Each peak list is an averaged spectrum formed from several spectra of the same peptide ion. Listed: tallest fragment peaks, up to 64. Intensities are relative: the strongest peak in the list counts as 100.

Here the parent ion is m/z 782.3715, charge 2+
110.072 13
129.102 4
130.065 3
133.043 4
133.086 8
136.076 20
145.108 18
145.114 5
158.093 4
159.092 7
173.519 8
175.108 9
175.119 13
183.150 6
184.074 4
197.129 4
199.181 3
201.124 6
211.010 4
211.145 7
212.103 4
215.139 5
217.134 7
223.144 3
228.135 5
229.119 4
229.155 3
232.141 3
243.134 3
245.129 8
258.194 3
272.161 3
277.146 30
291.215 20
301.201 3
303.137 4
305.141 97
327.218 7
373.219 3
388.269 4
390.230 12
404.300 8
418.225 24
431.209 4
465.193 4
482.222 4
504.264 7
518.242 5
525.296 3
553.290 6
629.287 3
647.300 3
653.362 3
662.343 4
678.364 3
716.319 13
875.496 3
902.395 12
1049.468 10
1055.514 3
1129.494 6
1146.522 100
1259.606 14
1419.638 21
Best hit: [+144.1021]-C[+57.0215]IPFWSFC[+57.0215]FR (very strong)
Mods: an iTRAQ 4-plex tag on the N-terminus, carbamidomethylation on C1 and carbamidomethylation on C8 | Calculated monoisotopic mass: 1562.7284 Da | Bond coverage: 8 of 9 | Residues the ladder does not order: C8-F9
Annotation:
133.043	Imm-C(cam)
145.108	cleaved tag
158.093	y1-NH3
159.092	Imm-W
175.119	y1
183.150	internal IP-CO
211.145	internal IP
217.134	internal PF-CO
245.129	internal PF
277.146	a1
305.141	b1
390.230	a2
418.225	b2
431.209	internal PFW
465.193	y3-NH3
482.222	y3
518.242	internal PFWS
629.287	y4
662.343	b4
716.319	y5
902.395	y6
1049.468	y7
1129.494	y8-NH3
1146.522	y8
1259.606	y9

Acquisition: The sample analysed here came from Plasmodium falciparum. Ions fragmented via HCD.